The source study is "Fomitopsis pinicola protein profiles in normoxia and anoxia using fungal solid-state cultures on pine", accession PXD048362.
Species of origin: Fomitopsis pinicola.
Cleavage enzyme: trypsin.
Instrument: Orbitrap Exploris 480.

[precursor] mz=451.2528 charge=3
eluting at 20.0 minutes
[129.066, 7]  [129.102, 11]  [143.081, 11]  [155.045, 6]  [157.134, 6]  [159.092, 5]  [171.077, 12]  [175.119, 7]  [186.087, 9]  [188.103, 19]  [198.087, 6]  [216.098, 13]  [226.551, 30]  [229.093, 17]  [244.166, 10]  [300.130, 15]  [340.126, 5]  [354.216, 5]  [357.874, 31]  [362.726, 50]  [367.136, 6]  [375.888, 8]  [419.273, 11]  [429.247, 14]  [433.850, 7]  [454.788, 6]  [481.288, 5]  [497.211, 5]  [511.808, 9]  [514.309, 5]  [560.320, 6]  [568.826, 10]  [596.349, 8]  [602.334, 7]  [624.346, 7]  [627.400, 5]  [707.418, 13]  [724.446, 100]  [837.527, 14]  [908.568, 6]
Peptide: NTNNALPLRNPK, secure, 99%
Modifications: none
Molecular formula: C57H98N20O18
Calculated mass: 1350.7368 Da
Mass error: -0.2 ppm
Share of listed intensity explained: 67%
Cleavages seen: 8 of 11
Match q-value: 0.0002
Source protein: Probable beta-glucosidase G (FOMPIDRAFT_98148, S8DUK8)
Precursor neutral mass: 1350.737 Da
Order not shown by the fragments: N1-T2, R9-N10, P11-K12
Matched peaks:
- 129.102: y1-H2O
- 186.087: internal NA
- 188.103: a2
- 198.087: b2-H2O
- 216.098: b2
- 229.093: internal NN
- 244.166: y2
- 300.130: internal NNA
- 354.216: y6-NH3++
- 362.726: y6++
- 419.273: y7++
- 454.788: y8++
- 481.288: internal PLRN
- 497.211: b5-H2O
- 511.808: y9++
- 514.309: y4
- 560.320: y10-NH3++
- 568.826: y10++
- 627.400: y5
- 707.418: y6-NH3
- 724.446: y6
- 837.527: y7
- 908.568: y8